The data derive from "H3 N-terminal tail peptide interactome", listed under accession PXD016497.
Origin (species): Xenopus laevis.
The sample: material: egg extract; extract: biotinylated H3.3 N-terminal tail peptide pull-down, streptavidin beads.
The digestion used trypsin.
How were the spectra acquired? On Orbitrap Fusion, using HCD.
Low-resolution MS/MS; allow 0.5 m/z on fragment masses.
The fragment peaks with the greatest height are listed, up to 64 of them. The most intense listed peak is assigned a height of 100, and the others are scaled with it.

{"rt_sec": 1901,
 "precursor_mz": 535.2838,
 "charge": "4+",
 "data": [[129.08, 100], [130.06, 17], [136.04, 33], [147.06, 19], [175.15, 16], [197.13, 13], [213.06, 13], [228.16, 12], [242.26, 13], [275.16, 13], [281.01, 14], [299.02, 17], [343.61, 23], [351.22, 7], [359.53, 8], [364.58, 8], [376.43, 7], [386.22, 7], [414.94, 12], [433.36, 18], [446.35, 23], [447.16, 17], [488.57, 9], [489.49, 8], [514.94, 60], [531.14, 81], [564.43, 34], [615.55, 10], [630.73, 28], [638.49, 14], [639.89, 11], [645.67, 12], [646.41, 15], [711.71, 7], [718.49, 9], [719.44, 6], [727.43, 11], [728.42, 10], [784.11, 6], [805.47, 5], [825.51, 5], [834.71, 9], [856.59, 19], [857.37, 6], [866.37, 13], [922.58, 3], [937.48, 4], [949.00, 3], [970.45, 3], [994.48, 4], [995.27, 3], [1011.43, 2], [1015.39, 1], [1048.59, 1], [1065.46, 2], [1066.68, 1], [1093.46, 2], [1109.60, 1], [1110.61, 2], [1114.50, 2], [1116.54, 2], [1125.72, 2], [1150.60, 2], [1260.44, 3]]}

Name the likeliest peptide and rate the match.
1) QLGKEEYYVHYIGLNRR (prob. 99%)

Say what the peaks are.
531.14 parent-18^4 | 514.94 y8^2 | 564.43 y9^2 | 136.04 immonium Y | 343.61 y8^3 or b6^2 | 446.35 y7^2 | 856.59 y13^2 | 299.02 b3 | 175.15 y1 | 242.26 b2 | 727.43 y11^2 | 615.55 y5 or b10-18^2 | 994.48 b8-17 | 949.00 y15^2 | 1093.46 b9-17 | 1011.43 b8 | 1110.61 b9

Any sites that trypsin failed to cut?
The number of missed sites is 2: after K4 and R16.